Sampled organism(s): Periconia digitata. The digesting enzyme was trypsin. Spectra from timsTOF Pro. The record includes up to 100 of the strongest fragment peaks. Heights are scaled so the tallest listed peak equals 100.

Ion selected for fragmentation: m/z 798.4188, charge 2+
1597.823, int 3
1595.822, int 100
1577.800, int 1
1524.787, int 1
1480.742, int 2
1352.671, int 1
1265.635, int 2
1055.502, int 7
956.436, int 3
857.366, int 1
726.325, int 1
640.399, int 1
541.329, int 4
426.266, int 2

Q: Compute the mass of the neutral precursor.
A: 1594.823 Da = 2 × (m/z − 1.00728).

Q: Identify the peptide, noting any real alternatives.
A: APGEELEMVVPISKP
Chance of being right: 99%

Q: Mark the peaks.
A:
| m/z | ion |
|---|---|
| 426.266 | y4-H2O |
| 541.329 | y5 |
| 640.399 | y6 |
| 726.325 | b7 |
| 857.366 | b8 |
| 956.436 | b9 |
| 1055.502 | b10 |
| 1265.635 | b12 |
| 1352.671 | b13 |
| 1524.787 | y14 |
| 1595.822 | prec |